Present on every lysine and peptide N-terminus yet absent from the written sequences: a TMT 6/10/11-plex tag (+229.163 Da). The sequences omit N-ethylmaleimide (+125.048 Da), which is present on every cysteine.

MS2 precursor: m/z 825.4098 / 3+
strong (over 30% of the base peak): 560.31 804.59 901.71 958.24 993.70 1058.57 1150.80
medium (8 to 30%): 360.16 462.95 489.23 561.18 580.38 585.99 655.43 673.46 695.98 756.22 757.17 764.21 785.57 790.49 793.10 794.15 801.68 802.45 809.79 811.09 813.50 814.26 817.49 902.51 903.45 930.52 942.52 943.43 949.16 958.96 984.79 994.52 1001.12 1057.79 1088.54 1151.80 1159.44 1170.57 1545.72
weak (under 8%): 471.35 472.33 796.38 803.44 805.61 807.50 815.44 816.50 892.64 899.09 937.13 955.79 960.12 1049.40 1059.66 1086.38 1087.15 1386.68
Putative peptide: QPTVTSVCSESAQELAEGQR
Chance of being right: 99%
PTMs: only the fixed ones
Elemental formula: C99[13C]4H169N28[15N]O39S
Calculated monoisotopic mass: 2473.1958 Da
Matched intensity: 53%
Bond coverage: 11 of 19
Protein: PDZ and LIM domain protein 5 (Pdlim5, Q8CI51)
Organism: Mus musculus
Observed mass: 2473.208 Da
Residues the ladder does not order: Q1-V4, T5-V7, S9-E10, S11-A12, G18-Q19
Marked peaks: 360.16 y(3); 489.23 y(4); 560.31 y(5); 673.46 y(6); 802.45 y(7); 930.52 y(8); 1088.54 y(10); 655.43 b(4); 942.52 b(7); 1170.57 b(8); 585.99 b(8)^2; 1386.68 b(10); 901.71 b(14)^2; 958.24 b(15)^2; 993.70 b(16)^2; 1150.80 b(19)^2; 471.35 y(4)-H2O; 807.50 y(14)-H2O^2; 892.64 b(14)-H2O^2; 949.16 b(15)-H2O^2; 561.18 y(5) M+1; 803.44 y(7) M+1; 943.43 b(7) M+1

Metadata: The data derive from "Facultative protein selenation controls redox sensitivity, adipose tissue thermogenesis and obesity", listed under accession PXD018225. Species of origin: Mus musculus. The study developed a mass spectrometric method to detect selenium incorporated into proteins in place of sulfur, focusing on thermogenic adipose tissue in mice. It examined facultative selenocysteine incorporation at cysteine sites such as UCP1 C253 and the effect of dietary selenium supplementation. The sample was digested using trypsin. Instrument: LTQ Orbitrap Velos (fragmentation by CID). Low-resolution MS/MS; allow 0.5 m/z on fragment masses.